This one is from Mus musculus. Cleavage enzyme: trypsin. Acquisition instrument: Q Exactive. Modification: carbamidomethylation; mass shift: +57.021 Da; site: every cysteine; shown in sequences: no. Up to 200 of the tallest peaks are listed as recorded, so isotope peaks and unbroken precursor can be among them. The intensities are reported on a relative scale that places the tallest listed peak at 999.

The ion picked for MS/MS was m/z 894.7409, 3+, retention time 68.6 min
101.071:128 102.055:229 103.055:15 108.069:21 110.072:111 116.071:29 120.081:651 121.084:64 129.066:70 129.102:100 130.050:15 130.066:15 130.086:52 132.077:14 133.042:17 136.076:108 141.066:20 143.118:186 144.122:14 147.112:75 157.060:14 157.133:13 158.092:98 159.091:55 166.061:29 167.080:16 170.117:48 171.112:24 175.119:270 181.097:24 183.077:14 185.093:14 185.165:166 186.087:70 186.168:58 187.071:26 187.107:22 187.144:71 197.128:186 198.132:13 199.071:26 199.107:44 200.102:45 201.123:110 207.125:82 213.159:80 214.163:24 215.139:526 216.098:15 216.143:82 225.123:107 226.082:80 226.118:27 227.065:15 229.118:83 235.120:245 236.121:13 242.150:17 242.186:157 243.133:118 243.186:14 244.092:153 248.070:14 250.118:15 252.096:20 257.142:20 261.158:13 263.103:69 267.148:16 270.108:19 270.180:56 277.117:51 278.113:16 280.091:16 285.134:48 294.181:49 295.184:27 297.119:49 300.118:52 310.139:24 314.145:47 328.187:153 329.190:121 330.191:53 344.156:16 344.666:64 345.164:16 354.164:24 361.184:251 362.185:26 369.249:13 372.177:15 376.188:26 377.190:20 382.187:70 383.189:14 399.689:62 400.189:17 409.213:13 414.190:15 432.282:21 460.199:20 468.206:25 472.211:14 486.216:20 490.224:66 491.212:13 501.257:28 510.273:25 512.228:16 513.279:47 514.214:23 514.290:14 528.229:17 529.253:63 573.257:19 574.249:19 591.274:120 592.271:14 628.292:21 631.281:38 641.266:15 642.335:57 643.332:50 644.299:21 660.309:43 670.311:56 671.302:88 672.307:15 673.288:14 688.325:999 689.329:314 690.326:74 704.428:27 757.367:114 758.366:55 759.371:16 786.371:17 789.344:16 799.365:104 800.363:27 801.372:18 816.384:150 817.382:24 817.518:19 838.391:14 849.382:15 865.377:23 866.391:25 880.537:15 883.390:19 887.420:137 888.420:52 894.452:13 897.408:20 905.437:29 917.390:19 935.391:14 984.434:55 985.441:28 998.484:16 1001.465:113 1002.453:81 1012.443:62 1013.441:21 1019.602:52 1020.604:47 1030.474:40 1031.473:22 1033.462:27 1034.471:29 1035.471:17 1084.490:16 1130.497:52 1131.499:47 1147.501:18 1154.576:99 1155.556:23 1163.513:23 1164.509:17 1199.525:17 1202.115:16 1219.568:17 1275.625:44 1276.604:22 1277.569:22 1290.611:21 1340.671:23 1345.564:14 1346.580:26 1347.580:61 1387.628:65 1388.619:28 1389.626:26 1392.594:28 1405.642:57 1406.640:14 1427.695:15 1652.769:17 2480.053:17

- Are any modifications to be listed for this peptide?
  No reportable modification.

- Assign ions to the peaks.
  175.119 -> y1 +R, 361.184 -> y3 +GE, 181.097 -> y3^2, 490.224 -> y4 +E, 591.274 -> y5 +T, 688.325 -> y6 +P, 344.666 -> y6^2, 816.384 -> y7 +Q, 887.420 -> y8 +A, 1001.465 -> y9 +N, 1130.497 -> y10 +E, 1277.569 -> y11 +F, 1392.594 -> y12 +D, 1652.769 -> y14 +FL, 243.133 -> b2 +EI, 372.177 -> b3 +E, 486.216 -> b4 +N, 883.390 -> b7 +YPH, 1030.474 -> b8 +F, 1290.611 -> b10 +FL, 1405.642 -> b11 +D, 158.092 -> y1-17, 344.156 -> y3-17, 472.211 -> y4-18, 573.257 -> y5-18, 574.249 -> y5-17, 670.311 -> y6-18, 671.302 -> y6-17, 799.365 -> y7-17, 399.689 -> y7-18^2, 984.434 -> y9-17, 1147.501 -> y19-17^2, 225.123 -> b2-18, 354.164 -> b3-18, 468.206 -> b4-18, 631.281 -> b5-18, 865.377 -> b7-18, 1012.443 -> b8-18, 1387.628 -> b11-18, 102.055 -> a1, 215.139 -> a2, 171.112 -> int. PT-28, 186.087 -> int. NA, 187.071 -> int. EG, 199.107 -> int. PT, 200.102 -> int. AQ, 201.123 -> int. LD-28, 207.125 -> int. PH-28, 216.098 -> int. EN-28, 226.082 -> int. EN-18, 226.118 -> int. QP, 229.118 -> int. LD, 235.120 -> int. PH, 244.092 -> int. EN, 250.118 -> int. NY-28, 257.142 -> int. HF-28, 261.158 -> int. FL, 263.103 -> int. DF, 277.117 -> int. FE, 278.113 -> int. NY, 285.134 -> int. HF, 314.145 -> int. NAQ, 376.188 -> int. FLD, 382.187 -> int. PHF, 512.228 -> int. NYPH, 514.214 -> int. PTEGE, 529.253 -> int. PHFF, 642.335 -> int. PHFFL, 757.367 -> int. PHFFLD, 101.071 -> Q immonium, 110.072 -> H immonium, 120.081 -> F immonium, 136.076 -> Y immonium, 121.084 -> F immonium M+1, 216.143 -> a2 M+1, 236.121 -> int. PH M+1, 345.164 -> y6^2 M+1, 362.185 -> y3 M+1, 383.189 -> int. PHF M+1, 400.189 -> y7-18^2 M+1, 672.307 -> y6-17 M+1, 689.329 -> y6 M+1, 758.366 -> int. PHFFLD M+1, 759.371 -> int. PHFFLD M+2, 800.363 -> y7-17 M+1, 801.372 -> y7-17 M+2, 817.382 -> y7 M+1, 888.420 -> y8 M+1, 985.441 -> y9-17 M+1, 1013.441 -> b8-18 M+1, 1031.473 -> b8 M+1, 1131.499 -> y10 M+1, 1406.640 -> b11 M+1

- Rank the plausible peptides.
  EIENYPHFFLDFENAQPTEGER
Confidence in the match: 99%